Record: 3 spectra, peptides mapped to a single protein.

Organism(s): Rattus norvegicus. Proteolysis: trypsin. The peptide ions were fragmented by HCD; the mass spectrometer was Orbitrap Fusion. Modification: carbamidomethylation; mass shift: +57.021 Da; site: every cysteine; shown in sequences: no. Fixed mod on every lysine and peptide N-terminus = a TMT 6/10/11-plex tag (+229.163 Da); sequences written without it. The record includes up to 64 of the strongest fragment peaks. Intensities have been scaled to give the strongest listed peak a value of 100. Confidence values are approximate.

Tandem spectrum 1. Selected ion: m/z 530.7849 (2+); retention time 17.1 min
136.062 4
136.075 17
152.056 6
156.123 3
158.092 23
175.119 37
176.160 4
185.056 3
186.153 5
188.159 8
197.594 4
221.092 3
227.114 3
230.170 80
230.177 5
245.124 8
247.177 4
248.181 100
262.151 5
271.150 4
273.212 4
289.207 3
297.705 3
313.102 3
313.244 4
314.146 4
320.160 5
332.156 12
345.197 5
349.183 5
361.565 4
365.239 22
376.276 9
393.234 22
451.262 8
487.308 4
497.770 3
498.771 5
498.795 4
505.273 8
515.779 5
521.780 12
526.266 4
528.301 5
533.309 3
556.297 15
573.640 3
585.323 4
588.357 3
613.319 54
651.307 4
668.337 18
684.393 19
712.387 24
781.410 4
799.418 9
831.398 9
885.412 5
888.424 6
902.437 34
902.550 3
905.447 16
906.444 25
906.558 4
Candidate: YYGVSSR
Assignment confidence: near certain, 99%
Fragment matches:
| m/z | ion |
|---|---|
| 136.075 | immonium Y |
| 158.092 | y1-17 |
| 175.119 | y1 |
| 221.092 | int. YG |
| 230.170 | tag ion |
| 245.124 | y2-17 |
| 262.151 | y2 |
| 320.160 | int. YGV |
| 332.156 | y3-17 |
| 349.183 | y3 |
| 365.239 | a1 |
| 393.234 | b1 |
| 505.273 | y5 |
| 521.780 | p-18(2+) |
| 528.301 | a2 |
| 556.297 | b2 |
| 585.323 | a3 |
| 613.319 | b3 |
| 651.307 | y6-17 |
| 668.337 | y6 |
| 684.393 | a4 |
| 712.387 | b4 |
| 781.410 | b5-18 |
| 799.418 | b5 |

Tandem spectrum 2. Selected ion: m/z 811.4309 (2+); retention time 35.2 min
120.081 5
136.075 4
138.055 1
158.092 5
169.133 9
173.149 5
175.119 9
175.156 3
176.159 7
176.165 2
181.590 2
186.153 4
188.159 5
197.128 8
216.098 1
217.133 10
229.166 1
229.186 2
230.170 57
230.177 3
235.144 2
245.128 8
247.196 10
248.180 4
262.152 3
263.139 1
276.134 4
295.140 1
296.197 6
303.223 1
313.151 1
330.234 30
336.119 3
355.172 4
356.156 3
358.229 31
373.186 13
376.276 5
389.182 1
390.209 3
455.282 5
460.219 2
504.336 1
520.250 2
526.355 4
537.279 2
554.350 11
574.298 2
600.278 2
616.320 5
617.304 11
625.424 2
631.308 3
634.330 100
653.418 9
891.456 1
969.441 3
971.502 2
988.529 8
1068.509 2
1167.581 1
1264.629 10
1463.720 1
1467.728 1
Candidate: QPVVYGDPFQSR
Assignment confidence: near certain, 99%
Fragment matches:
| m/z | ion |
|---|---|
| 120.081 | immonium F |
| 136.075 | immonium Y |
| 158.092 | y1-17 |
| 169.133 | int. PV-28 |
| 175.119 | y1 |
| 197.128 | int. PV |
| 216.098 | int. QS |
| 217.133 | int. PF-28 |
| 230.170 | tag ion |
| 235.144 | int. VY-28 |
| 245.128 | int. PF |
| 262.152 | y2 |
| 263.139 | int. VY |
| 276.134 | int. FQ |
| 296.197 | int. PVV |
| 330.234 | a1 |
| 336.119 | int. YGD |
| 358.229 | b1 |
| 373.186 | y3-17 |
| 390.209 | y3 |
| 455.282 | b2 |
| 460.219 | int. PFQS |
| 520.250 | y4-17 |
| 526.355 | a3 |
| 537.279 | y4 |
| 554.350 | b3 |
| 616.320 | y5-18 |
| 617.304 | y5-17 |
| 625.424 | a4 |
| 631.308 | int. PVVYGD |
| 634.330 | y5 |
| 653.418 | b4 |
| 969.441 | y8 |
| 971.502 | b7-17 |
| 988.529 | b7 |
| 1068.509 | y9 |
| 1167.581 | y10 |
| 1264.629 | y11 |

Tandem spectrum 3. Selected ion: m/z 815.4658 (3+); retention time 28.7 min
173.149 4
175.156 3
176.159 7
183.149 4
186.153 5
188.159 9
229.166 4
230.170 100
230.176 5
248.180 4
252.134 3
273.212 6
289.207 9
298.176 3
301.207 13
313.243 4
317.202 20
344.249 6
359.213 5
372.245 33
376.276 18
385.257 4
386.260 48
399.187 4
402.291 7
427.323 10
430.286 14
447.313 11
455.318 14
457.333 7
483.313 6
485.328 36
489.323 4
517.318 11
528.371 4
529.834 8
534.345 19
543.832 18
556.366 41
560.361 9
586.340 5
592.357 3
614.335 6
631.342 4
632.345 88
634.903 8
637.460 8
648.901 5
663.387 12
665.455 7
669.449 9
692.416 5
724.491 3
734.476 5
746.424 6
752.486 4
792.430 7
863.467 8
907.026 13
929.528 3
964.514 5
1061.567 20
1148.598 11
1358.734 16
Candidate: SLSDPKPLSPTAEESAK
Assignment confidence: near certain, 99%
Fragment matches:
| m/z | ion |
|---|---|
| 230.170 | tag ion |
| 289.207 | a1 |
| 298.176 | int. PLS |
| 317.202 | b1 |
| 376.276 | y1 |
| 399.187 | int. PTAE |
| 402.291 | a2 |
| 427.323 | int. PK-28 |
| 430.286 | b2 |
| 447.313 | y2 |
| 455.318 | int. PK |
| 489.323 | a3 |
| 517.318 | b3 |
| 534.345 | y3 |
| 543.832 | b6(2+) |
| 592.357 | b7(2+) |
| 614.335 | b4-18 |
| 631.342 | y10(2+) |
| 632.345 | b4 |
| 648.901 | b8(2+) |
| 663.387 | y4 |
| 665.455 | int. PKPL |
| 692.416 | b9(2+) |
| 752.486 | int. PKPLS |
| 792.430 | y5 |
| 863.467 | y6 |
| 907.026 | y13(2+) |
| 964.514 | y7 |
| 1061.567 | y8 |
| 1148.598 | y9 |
| 1358.734 | y11 |

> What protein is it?
Protein bassoon (Bsn, O88778).